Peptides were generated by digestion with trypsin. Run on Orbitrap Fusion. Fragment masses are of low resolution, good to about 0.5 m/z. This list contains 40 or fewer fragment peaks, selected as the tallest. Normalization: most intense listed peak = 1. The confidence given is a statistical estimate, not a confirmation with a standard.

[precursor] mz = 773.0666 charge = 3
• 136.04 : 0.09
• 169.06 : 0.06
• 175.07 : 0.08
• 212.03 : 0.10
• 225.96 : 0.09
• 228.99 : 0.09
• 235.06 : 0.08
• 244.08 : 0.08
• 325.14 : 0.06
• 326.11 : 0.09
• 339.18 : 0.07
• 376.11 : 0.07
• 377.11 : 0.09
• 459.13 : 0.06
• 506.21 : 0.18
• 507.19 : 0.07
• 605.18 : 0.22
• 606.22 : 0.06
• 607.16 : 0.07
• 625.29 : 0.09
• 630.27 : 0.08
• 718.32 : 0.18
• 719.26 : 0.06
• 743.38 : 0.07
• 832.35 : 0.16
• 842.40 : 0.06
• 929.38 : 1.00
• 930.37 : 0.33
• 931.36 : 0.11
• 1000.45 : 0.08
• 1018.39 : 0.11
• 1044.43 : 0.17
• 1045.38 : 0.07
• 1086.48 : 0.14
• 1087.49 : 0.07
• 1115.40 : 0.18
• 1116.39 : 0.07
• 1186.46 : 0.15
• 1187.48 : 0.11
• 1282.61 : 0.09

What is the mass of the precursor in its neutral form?
With 1.00728 as the proton mass, (m/z − 1.00728) × 3 = 2316.178 Da.

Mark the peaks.
y1: 175.07
b3-H2O: 225.96
y2-NH3: 228.99
b3: 244.08
b4-H2O: 339.18
y3: 377.11
y4: 506.21
y4 iso1: 507.19
y5: 605.18
y5 iso1: 606.22
b8-H2O: 625.29
y6: 718.32
y6 iso1: 719.26
b16^2: 743.38
y7: 832.35
y8: 929.38
y8 iso1: 930.37
b11-H2O: 1000.45
b11: 1018.39
y9: 1044.43
y9 iso1: 1045.38
y10: 1115.40
y10 iso1: 1116.39
y11: 1186.46
y11 iso1: 1187.48
y12-NH3: 1282.61

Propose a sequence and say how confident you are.
* AATLGGATFLDIAADPNLVEMAR: confident

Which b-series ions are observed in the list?
b3, b11 and b16.

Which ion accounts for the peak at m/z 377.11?
That's y3 at m/z 377.11, in other words the last 3 residues (MAR), charge 1+.